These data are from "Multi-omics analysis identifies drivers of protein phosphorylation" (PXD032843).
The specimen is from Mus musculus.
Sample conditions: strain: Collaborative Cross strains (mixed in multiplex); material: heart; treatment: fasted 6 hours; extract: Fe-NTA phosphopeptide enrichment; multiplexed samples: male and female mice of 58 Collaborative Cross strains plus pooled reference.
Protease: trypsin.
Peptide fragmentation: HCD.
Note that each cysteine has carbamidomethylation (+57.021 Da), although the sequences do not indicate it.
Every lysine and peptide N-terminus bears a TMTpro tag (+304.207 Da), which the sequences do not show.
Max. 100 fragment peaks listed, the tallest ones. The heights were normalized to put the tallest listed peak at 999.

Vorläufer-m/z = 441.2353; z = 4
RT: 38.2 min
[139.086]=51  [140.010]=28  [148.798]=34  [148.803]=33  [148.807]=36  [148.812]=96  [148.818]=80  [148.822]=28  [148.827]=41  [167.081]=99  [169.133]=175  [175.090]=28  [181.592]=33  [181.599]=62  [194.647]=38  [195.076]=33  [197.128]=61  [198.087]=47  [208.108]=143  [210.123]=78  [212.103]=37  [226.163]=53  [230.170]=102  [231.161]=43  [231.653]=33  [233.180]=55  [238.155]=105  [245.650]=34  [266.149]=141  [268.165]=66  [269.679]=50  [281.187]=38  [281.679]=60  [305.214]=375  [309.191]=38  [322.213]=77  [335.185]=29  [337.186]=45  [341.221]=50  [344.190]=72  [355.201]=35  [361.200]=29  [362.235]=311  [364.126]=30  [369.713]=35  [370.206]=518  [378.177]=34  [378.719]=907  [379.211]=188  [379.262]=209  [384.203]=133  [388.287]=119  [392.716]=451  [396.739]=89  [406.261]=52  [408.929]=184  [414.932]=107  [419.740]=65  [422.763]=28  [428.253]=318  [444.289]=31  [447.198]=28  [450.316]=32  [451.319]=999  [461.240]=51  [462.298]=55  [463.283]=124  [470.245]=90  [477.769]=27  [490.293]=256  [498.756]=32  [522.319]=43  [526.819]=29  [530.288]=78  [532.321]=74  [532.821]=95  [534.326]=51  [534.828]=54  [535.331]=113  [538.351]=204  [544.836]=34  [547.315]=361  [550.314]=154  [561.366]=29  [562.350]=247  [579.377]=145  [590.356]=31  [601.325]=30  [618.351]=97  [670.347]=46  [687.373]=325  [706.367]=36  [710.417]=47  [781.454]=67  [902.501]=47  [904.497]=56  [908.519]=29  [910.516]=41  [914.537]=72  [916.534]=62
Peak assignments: y1 +K 451.319, y1++ 226.163, y2 +Q 579.377, y3 +M 710.417, y4 +A 781.454, b1 +G 362.235, b2 +Q 490.293, b3 +G 547.315, b4 +A 618.351, y2-H2O 561.366, y2-NH3 562.350, y2-NH3++ 281.679, b3-NH3 530.288, b4-NH3 601.325, b5-H3PO4 687.373, a2 462.298, a4 590.356, int. PVA 268.165, int. S[Phospho]PV 364.126, cleaved tag 305.214
Call: GQGAS[Phospho]PVAMQK
Certainty: very strong
Next best: n/a
Modifications: phosphorylation on S5
Chemical formula: C60[13C]14H127N16[15N]4O24PS
Intensity explained: 33%
Bonds covered: 8 of 10
Protein: Vinculin (Vcl, Q64727)
Protein positions: 342-352
Protein's organism: Mus musculus